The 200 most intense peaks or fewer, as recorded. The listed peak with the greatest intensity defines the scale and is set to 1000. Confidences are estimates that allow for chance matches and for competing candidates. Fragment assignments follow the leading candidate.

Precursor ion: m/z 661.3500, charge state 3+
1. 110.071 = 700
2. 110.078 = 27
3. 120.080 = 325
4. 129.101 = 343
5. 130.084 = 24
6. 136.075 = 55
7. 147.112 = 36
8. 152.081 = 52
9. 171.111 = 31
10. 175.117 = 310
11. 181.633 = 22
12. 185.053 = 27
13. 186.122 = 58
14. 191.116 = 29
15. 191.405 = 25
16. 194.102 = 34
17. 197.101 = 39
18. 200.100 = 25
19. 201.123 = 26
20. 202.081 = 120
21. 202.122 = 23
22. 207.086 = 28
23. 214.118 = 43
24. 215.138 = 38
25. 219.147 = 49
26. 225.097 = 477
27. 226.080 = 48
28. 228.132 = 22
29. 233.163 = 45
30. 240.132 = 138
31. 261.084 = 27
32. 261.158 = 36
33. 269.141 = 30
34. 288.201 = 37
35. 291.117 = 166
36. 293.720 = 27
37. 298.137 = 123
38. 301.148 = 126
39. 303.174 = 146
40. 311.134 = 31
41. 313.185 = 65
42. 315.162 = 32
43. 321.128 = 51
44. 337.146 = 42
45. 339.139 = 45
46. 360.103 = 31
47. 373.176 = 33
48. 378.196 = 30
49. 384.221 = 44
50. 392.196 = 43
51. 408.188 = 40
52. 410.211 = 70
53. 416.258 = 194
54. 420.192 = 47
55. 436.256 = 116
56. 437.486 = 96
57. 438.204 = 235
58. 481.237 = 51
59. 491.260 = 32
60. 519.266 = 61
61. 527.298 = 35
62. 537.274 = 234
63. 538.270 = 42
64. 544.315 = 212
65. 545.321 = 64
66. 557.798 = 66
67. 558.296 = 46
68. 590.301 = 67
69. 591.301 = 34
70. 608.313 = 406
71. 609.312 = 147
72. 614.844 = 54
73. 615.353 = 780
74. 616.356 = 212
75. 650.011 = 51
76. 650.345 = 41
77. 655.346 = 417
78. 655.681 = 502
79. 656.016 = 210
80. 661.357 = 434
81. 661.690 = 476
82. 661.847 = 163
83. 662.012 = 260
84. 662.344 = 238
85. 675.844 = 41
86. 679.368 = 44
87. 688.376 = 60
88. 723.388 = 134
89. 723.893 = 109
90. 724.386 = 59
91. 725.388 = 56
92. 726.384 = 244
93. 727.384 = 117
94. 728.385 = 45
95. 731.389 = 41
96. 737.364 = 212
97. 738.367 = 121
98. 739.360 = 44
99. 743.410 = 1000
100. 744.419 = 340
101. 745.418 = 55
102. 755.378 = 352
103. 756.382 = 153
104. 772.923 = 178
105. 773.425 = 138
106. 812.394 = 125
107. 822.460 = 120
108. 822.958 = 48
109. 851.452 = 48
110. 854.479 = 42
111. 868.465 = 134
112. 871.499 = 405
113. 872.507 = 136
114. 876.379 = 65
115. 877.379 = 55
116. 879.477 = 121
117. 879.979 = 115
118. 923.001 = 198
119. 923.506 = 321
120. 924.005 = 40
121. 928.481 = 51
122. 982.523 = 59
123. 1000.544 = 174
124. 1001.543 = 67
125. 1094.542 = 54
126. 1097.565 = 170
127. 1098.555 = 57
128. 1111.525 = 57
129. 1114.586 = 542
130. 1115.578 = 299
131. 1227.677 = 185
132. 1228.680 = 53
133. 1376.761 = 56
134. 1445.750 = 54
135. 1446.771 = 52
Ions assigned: 743.41 y6 | 110.07 imm H | 1114.59 y9 | 655.68 p-H2O(3+) 13C | 225.10 b2 | 661.69 p(3+) 13C | 661.36 p(3+) | 655.35 p-H2O(3+) | 608.31 b6 | 871.50 y7 | 755.38 b7 | 129.10 y1-H2O | 744.42 y6 13C | 120.08 imm F | 923.51 y16(2+) 13C | 726.38 y6-NH3 | 438.20 b4 | 537.27 b5 | 737.36 b7-H2O | 656.02 p-H2O(3+) 13C2 | 923.00 y16(2+) | 1227.68 y10 | 772.92 y13(2+) | 1000.54 y8 | 1097.57 y9-NH3 | 756.38 b7 13C | 609.31 b6 13C | 773.43 y13(2+) 13C | 872.51 y7 13C | 868.47 b8 | 723.39 y12(2+) | 879.48 y15(2+) | 738.37 b7-H2O 13C | 202.08 SN internal | 822.46 y14(2+) | 727.38 y6-NH3 13C | 436.26 y7(2+) | 879.98 y15(2+) 13C | 723.89 y12(2+) 13C | 1001.54 y8 13C | 590.30 b6-H2O | 557.80 y9(2+) | 313.19 NVV internal | 519.27 b5-H2O | 982.52 b9 | 186.12 NV-CO internal | 745.42 y6 13C2 | 1094.54 b10-NH3 | 1445.75 y12 | 1228.68 y10 13C | 321.13 b3-H2O | 822.96 y14(2+) 13C | 851.45 b8-NH3 | 420.19 b4-H2O | 558.30 y9(2+) 13C | 728.39 y6-NH3 13C2 | 339.14 b3 | 233.16 FI-CO internal | 679.37 y11-NH3(2+) | 214.12 NV internal | 854.48 y7-NH3 | 924.01 y16(2+) 13C2 | 197.10 a2 | 147.11 y1 | 261.16 FI internal | 591.30 b6-H2O 13C | 171.11 VA internal | 378.20 b7(2+) | 269.14 b5(2+) | 207.09 b2-H2O | 130.08 y1-NH3
Rank 1: HSNVVAFINEKMARHTK
ID confidence: fairly high
Also possible: none
Modifications: none | Precursor mass error: -1.7 ppm | Share of listed intensity explained: 69% | Species: Homo sapiens

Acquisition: Organism(s): Homo sapiens. The digesting enzyme was trypsin. For these spectra the fragmentation method was HCD.